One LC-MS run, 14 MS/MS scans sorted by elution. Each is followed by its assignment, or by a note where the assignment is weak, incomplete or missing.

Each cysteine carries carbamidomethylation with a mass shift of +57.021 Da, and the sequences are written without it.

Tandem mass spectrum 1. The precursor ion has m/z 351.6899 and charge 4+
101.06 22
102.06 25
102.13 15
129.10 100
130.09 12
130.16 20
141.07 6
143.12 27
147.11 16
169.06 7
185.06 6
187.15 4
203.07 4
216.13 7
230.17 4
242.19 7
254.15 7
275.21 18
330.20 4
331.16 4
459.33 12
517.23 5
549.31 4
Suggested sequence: EGISKDDAEALKK - 0.90
PTMs: none; Neutral mass: 1402.730 Da
Peak annotations: 147.11 [y(1)+] | 275.21 [y(2)+] | 459.33 [y(4)+] | 230.17 [y(4)++] | 330.20 [y(6)++] | 129.10 [y(1)-H2O+] | 130.09 [y(1)-NH3+] | 169.06 [b(2)-H2O+] | 102.06 [a(1)+] | 331.16 [SKD internal]

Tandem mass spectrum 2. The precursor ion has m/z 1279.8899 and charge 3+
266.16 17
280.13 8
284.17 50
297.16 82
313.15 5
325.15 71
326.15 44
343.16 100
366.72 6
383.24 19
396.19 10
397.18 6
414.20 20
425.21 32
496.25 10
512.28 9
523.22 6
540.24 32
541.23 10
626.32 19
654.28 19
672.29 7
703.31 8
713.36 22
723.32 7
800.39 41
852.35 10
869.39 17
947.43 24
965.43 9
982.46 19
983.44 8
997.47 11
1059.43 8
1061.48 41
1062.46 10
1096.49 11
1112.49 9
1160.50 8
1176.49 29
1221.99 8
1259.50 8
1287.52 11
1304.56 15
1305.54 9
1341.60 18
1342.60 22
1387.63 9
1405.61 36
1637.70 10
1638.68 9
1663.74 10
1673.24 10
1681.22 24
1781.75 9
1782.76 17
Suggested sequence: ENVAPNNVDNSQINSGSGGTTGSTMTQDNM(ox)SSNEVHK - 0.90
PTMs: oxidation on M30; Neutral mass: 3836.648 Da
Peak annotations: 284.17 [y(2)+] | 383.24 [y(3)+] | 512.28 [y(4)+] | 626.32 [y(5)+] | 713.36 [y(6)+] | 800.39 [y(7)+] | 947.43 [y(8)+] | 1061.48 [y(9)+] | 1176.49 [y(10)+] | 1304.56 [y(11)+] | 1405.61 [y(12)+] | 703.31 [y(12)++] | 1637.70 [y(14)+] | 1781.75 [y(16)+] | 1221.99 [y(24)++] | 1342.60 [y(26)++] | 343.16 [b(3)+] | 414.20 [b(4)+] | 266.16 [y(2)-H2O+] | 997.47 [y(9)-CH4SO+] | 1112.49 [y(10)-CH4SO+] | 1287.52 [y(11)-NH3+] | 1341.60 [y(12)-CH4SO+] | 325.15 [b(3)-H2O+] | 396.19 [b(4)-H2O+] | 397.18 [b(4)-NH3+] | 326.15 [PNN internal] | 425.21 [PNNV internal] | 540.24 [PNNVD internal] | 654.28 [PNNVDN internal] | 1782.76 [y(16)+ 13C]

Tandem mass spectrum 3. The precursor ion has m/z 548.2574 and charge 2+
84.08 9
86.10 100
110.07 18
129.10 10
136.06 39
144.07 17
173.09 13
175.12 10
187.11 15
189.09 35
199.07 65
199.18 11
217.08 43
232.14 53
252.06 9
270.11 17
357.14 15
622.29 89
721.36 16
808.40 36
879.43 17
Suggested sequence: DTASVFQDGR - 0.99
PTMs: none; Neutral mass: 1094.500 Da
Peak annotations: 175.12 [y(1)+] | 232.14 [y(2)+] | 622.29 [y(5)+] | 721.36 [y(6)+] | 808.40 [y(7)+] | 879.43 [y(8)+] | 217.08 [b(2)+] | 199.07 [b(2)-H2O+] | 270.11 [b(3)-H2O+] | 357.14 [b(4)-H2O+] | 189.09 [a(2)+] | 173.09 [TA internal] | 187.11 [SV internal]

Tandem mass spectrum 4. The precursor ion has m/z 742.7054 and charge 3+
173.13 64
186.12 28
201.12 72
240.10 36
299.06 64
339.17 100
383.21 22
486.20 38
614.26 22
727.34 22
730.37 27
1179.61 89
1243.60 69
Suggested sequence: (pyro)-QQVM(ox)QIAGKPSTEVTM(ox)VHAR - 0.90
PTMs: cyclisation to pyroglutamate on the N-terminus, oxidation on M4 and oxidation on M16; Neutral mass: 2225.094 Da
Peak annotations: 383.21 [y(3)+] | 730.37 [y(6)+] | 1243.60 [y(11)+] | 240.10 [b(2)+] | 339.17 [b(3)+] | 486.20 [b(4)+] | 614.26 [b(5)+] | 727.34 [b(6)+] | 1179.61 [y(11)-CH4SO+] | 173.13 [VT-CO internal] | 186.12 [GK internal] | 201.12 [VT internal]

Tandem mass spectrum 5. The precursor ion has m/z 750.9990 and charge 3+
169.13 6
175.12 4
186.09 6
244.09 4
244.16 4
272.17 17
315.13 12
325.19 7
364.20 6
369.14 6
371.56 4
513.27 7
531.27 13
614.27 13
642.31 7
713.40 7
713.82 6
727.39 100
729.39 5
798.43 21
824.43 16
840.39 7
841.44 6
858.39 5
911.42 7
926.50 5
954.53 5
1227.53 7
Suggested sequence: NRLEES(ph)EASNDQAPVQMPR - 0.55; NRLEESEAS(ph)NDQAPVQMPR - 0.45
The doubt is over which residue is modified.
Neutral mass: 2249.975 Da
Peak annotations (first sequence): 175.12 [y(1)+] | 272.17 [y(2)+] | 531.27 [y(4)+] | 727.39 [y(6)+] | 364.20 [y(6)++] | 798.43 [y(7)+] | 926.50 [y(8)+] | 513.27 [b(4)+] | 642.31 [b(5)+] | 840.39 [b(7)-H3PO4+] | 911.42 [b(8)-H3PO4+] | 1227.53 [b(11)-H3PO4+] | 614.27 [b(11)-H3PO4++] | 713.82 [b(13)-H3PO4++] | 244.09 [DQ internal] | 315.13 [DQA internal] | 325.19 [PVQ internal]

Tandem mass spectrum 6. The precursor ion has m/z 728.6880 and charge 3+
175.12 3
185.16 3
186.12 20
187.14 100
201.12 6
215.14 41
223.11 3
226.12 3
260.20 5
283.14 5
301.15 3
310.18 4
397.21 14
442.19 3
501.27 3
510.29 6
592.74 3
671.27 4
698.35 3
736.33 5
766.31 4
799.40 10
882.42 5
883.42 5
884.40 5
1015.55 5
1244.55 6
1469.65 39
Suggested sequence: TIVTDGKPQTDNDTGMISYK - 0.90
PTMs: none; Neutral mass: 2183.042 Da
Peak annotations: 310.18 [y(2)+] | 397.21 [y(3)+] | 510.29 [y(4)+] | 698.35 [y(6)+] | 799.40 [y(7)+] | 1244.55 [y(11)+] | 1469.65 [y(13)+] | 215.14 [b(2)+] | 187.14 [a(2)+] | 186.12 [GK internal] | 201.12 [VT internal] | 226.12 [PQ internal] | 301.15 [DGK internal] | 442.19 [PQTD internal] | 671.27 [PQTDND internal]

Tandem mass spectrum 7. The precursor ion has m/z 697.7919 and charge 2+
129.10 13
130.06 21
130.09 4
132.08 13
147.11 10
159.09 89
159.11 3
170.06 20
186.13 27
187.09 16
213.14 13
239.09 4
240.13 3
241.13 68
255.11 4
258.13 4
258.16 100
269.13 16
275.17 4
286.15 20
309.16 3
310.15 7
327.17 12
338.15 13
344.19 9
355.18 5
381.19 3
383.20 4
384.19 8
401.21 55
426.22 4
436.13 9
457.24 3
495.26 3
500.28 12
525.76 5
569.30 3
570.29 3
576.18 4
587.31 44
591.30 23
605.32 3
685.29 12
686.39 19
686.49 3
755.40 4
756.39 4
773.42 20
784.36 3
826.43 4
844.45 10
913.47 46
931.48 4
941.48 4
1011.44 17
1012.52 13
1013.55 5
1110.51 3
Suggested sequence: WVS(ph)ASVSVGS(ph)QK - 0.99
PTMs: phosphorylation on S3 and phosphorylation on S10; Neutral mass: 1393.569 Da
Peak annotations: 147.11 [y(1)+] | 275.17 [y(2)+] | 685.29 [y(6)+] | 784.36 [y(7)+] | 286.15 [b(2)+] | 129.10 [y(1)-H2O+] | 130.09 [y(1)-NH3+] | 344.19 [y(3)-H3PO4+] | 401.21 [y(4)-H3PO4+] | 500.28 [y(5)-H3PO4+] | 587.31 [y(6)-H3PO4+] | 773.42 [y(8)-H3PO4+] | 844.45 [y(9)-H3PO4+] | 1011.44 [y(10)-H3PO4+] | 1110.51 [y(11)-H3PO4+] | 355.18 [b(3)-H3PO4+] | 426.22 [b(4)-H3PO4+] | 258.16 [a(2)+] | 159.09 [immonium W]

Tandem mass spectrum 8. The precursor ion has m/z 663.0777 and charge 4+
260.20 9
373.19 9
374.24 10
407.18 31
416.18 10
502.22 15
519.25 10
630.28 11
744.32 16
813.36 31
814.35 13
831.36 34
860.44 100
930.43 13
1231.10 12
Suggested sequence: RTDEQNSVPALGRGDNAETYTGGLK - 0.90
PTMs: none; Neutral mass: 2648.282 Da
Peak annotations: 260.20 [y(2)+] | 374.24 [y(4)+] | 860.44 [y(17)++] | 373.19 [b(3)+] | 502.22 [b(4)+] | 630.28 [b(5)+] | 744.32 [b(6)+] | 831.36 [b(7)+] | 416.18 [b(7)++] | 930.43 [b(8)+] | 813.36 [b(7)-H2O+] | 814.35 [b(7)-NH3+] | 407.18 [b(7)-H2O++]

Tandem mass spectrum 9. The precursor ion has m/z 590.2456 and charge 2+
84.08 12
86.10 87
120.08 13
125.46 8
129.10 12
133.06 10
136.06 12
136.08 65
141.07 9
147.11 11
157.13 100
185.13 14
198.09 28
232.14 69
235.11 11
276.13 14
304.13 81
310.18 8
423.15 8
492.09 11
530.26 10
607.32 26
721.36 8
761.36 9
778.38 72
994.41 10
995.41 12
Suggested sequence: S(ph)AYGNFIDGR - 0.99
PTMs: phosphorylation on S1; Neutral mass: 1178.477 Da
Peak annotations: 232.14 [y(2)+] | 607.32 [y(5)+] | 721.36 [y(6)+] | 778.38 [y(7)+] | 761.36 [y(7)-NH3+] | 141.07 [b(2)-H3PO4+] | 304.13 [b(3)-H3PO4+] | 235.11 [AY internal] | 86.10 [immonium L/I] | 120.08 [immonium F] | 136.08 [immonium Y]

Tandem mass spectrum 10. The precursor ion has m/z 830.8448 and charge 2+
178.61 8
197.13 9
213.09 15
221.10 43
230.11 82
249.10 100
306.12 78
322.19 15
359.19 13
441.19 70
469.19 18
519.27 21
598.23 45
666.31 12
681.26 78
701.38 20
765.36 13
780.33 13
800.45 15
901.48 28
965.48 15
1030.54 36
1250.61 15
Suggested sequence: (pyro)-QHGYETVVM(ox)GAS(ph)FR - 0.99
PTMs: cyclisation to pyroglutamate on the N-terminus, oxidation on M9 and phosphorylation on S12; Neutral mass: 1659.675 Da
Peak annotations: 322.19 [y(2)+] | 249.10 [b(2)+] | 306.12 [b(3)+] | 469.19 [b(4)+] | 598.23 [b(5)+] | 519.27 [y(5)-H3PO4+] | 666.31 [y(6)-H3PO4+] | 681.26 [b(6)-H2O+] | 780.33 [b(7)-H2O+] | 221.10 [a(2)+] | 441.19 [a(4)+]

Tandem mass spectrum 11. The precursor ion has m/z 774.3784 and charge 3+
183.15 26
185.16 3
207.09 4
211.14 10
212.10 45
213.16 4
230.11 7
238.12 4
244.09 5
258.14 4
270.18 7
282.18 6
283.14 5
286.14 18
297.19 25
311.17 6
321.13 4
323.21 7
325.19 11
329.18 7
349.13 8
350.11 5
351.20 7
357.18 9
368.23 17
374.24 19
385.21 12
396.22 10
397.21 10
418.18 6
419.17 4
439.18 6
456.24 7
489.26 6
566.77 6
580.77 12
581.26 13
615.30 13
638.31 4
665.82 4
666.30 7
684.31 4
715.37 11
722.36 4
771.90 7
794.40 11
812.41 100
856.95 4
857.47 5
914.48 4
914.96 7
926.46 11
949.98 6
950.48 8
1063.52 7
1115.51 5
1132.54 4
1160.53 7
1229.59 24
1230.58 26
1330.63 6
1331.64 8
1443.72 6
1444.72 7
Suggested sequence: GGPLADGIVITPS(ph)HNPPEDGGIK - 0.98
PTMs: phosphorylation on S13; Neutral mass: 2320.113 Da
Peak annotations: 374.24 [y(4)+] | 489.26 [y(5)+] | 715.37 [y(7)+] | 812.41 [y(8)+] | 926.46 [y(9)+] | 1063.52 [y(10)+] | 212.10 [b(3)+] | 325.19 [b(4)+] | 396.22 [b(5)+] | 794.40 [y(8)-H2O+] | 566.77 [y(11)-H3PO4++] | 1229.59 [y(12)-H3PO4+] | 615.30 [y(12)-H3PO4++] | 1330.63 [y(13)-H3PO4+] | 665.82 [y(13)-H3PO4++] | 1443.72 [y(14)-H3PO4+] | 722.36 [y(14)-H3PO4++] | 771.90 [y(15)-H3PO4++] | 856.95 [y(17)-H3PO4++] | 949.98 [y(19)-H3PO4++] | 297.19 [a(4)+] | 368.23 [a(5)+] | 183.15 [PL-CO internal] | 185.16 [IV-CO internal] | 211.14 [PL internal] | 213.16 [IV internal] | 244.09 [ADG internal] | 270.18 [GIV internal] | 282.18 [PLA internal] | 286.14 [DGI internal] | 357.18 [LADG internal] | 385.21 [DGIV internal] | 397.21 [PLAD internal] | 439.18 [PPED internal] | 950.48 [y(19)-H3PO4++ 13C] | 1230.58 [y(12)-H3PO4+ 13C] | 1331.64 [y(13)-H3PO4+ 13C] | 1444.72 [y(14)-H3PO4+ 13C]

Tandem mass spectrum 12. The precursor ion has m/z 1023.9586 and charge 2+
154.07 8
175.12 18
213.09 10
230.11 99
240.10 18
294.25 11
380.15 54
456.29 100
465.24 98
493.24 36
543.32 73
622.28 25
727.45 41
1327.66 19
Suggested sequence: (pyro)-QQAS(ph)LEEQNNDALSPAIR - 0.90
PTMs: cyclisation to pyroglutamate on the N-terminus and phosphorylation on S4; Neutral mass: 2045.903 Da
Peak annotations: 175.12 [y(1)+] | 456.29 [y(4)+] | 543.32 [y(5)+] | 727.45 [y(7)+] | 1327.66 [y(12)+] | 240.10 [b(2)+] | 380.15 [b(4)-H3PO4+] | 493.24 [b(5)-H3PO4+] | 622.28 [b(6)-H3PO4+]

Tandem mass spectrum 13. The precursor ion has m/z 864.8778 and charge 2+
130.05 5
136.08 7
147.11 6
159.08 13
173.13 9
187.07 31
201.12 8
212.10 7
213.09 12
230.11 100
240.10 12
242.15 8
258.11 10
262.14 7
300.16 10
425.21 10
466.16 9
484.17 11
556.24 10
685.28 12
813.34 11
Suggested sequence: DAEQDMIIQEMYDK - 0.99
PTMs: none; Neutral mass: 1727.741 Da
Peak annotations: 147.11 [y(1)+] | 262.14 [y(2)+] | 425.21 [y(3)+] | 556.24 [y(4)+] | 685.28 [y(5)+] | 813.34 [y(6)+] | 187.07 [b(2)+] | 159.08 [a(2)+] | 136.08 [immonium Y]

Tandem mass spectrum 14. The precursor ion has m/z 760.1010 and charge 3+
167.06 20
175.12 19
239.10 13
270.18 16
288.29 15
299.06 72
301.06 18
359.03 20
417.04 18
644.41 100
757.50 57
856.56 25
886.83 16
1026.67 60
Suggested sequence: ENPWTGVGIGAAVGLVLGVLLSR - 0.60; other - 0.40
Neutral mass: 2277.281 Da
Peak annotations: 175.12 [y(1)+] | 644.41 [y(6)+] | 757.50 [y(7)+] | 856.56 [y(8)+] | 1026.67 [y(10)+] | 270.18 [VGI internal]

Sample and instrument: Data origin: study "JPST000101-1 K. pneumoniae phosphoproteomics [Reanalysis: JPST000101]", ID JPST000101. The biological source of the sample is Klebsiella pneumoniae. Sample conditions: extract: phosphopeptide enrichment. Enzyme used for proteolysis: trypsin. The peptides were measured on TripleTOF 5600.